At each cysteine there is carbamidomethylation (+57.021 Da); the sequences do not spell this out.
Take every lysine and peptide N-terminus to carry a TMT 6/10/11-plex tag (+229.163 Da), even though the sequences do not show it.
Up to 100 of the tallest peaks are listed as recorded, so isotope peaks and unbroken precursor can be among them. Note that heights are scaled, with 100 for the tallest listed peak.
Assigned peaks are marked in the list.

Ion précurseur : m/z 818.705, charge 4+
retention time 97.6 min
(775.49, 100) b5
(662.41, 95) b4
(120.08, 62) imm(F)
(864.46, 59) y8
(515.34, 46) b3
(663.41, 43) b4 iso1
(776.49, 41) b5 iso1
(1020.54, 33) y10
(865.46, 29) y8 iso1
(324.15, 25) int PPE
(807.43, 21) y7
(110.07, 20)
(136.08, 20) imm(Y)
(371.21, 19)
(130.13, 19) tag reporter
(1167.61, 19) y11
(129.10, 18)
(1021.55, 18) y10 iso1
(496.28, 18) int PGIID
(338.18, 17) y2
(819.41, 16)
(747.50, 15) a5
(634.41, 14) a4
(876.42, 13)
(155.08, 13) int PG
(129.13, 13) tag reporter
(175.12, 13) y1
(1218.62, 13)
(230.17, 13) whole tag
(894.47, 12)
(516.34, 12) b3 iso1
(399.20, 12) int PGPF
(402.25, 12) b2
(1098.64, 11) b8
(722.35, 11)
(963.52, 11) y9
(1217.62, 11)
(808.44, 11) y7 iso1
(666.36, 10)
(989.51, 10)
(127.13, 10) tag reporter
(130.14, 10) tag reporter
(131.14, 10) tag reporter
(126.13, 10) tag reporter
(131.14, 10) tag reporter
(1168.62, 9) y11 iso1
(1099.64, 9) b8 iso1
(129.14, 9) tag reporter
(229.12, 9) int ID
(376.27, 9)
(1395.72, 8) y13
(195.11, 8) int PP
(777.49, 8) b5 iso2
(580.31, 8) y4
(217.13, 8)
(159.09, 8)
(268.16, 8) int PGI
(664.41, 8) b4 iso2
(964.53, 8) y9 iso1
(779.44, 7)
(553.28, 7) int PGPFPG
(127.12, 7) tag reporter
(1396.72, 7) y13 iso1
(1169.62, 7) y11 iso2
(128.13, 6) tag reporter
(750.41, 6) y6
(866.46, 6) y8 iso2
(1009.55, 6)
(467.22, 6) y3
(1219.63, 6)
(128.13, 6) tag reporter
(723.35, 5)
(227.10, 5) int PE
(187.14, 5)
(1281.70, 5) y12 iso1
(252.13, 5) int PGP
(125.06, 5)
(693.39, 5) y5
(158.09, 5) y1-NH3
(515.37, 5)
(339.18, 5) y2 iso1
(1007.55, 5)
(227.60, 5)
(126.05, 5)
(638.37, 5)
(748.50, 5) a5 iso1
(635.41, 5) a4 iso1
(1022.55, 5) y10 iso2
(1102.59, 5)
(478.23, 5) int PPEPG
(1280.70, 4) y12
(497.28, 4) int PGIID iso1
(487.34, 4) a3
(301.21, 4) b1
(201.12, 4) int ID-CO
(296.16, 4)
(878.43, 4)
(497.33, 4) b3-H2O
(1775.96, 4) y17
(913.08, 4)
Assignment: ATLFLPPEPGPFPGIIDLFGVGGGLLEYR
Reliability: 99%
Competing matches: none in contention
PTMs: only the fixed ones | Molecular formula: C155[13C]4H240N33[15N]O40 | Theoretical neutral mass: 3270.7896 Da | Share of listed intensity explained: 81%

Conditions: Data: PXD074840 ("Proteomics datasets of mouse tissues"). The sample was taken from Mus musculus. Experimental condition: strain: C57BL/6N; sex: male and female mixed in TMT set. Proteolytic enzyme: trypsin. Instrument and fragmentation method: Orbitrap Exploris 240, HCD.